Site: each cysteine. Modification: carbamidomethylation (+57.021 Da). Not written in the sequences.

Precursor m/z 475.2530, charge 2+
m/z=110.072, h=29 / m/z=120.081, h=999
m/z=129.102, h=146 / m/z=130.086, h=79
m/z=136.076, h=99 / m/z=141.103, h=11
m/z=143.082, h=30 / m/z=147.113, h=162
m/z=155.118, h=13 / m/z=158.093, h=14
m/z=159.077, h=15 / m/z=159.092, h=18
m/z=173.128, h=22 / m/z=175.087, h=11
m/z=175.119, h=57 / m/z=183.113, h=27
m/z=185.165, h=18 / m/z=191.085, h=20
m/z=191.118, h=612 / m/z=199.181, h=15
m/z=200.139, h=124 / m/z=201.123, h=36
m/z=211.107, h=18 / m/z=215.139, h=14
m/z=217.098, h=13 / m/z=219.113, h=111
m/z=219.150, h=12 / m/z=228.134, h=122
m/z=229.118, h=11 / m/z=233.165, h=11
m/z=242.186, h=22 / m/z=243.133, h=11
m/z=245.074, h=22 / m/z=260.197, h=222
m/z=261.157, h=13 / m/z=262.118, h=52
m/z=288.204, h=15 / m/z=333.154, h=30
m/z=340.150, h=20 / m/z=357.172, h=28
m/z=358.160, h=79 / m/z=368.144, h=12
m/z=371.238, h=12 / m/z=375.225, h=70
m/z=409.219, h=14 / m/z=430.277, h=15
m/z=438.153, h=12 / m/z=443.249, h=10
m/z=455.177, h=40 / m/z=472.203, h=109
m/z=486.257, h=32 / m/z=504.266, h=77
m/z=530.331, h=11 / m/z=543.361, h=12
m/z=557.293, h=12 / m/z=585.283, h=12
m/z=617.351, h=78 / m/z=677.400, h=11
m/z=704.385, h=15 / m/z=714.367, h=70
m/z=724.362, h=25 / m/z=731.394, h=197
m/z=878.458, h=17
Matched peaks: 147.113: y1 | 260.197: y2 | 375.225: y3 | 504.266: y4 | 617.351: y5 | 731.394: y6 | 878.458: y7 | 219.113: b2 | 333.154: b3 | 129.102: y1-H2O | 130.086: y1-NH3 | 242.186: y2-H2O | 486.257: y4-H2O | 714.367: y6-NH3 | 191.118: a2 | 200.139: internal NL-CO | 201.123: internal DI-CO | 215.139: internal LE-CO | 228.134: internal NL | 229.118: internal DI | 243.133: internal LE | 262.118: internal FN | 340.150: internal LED-H2O | 358.160: internal LED | 472.203: internal NLED | 120.081: immonium F
Putative peptide: AFNLEDIK (firm)
Elemental formula: C43H68N10O14 | Cleavages seen: 7 of 7 | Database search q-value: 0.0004 | Neutral mass: 948.491 Da

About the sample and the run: enzyme=trypsin. Spectra were acquired on Q Exactive.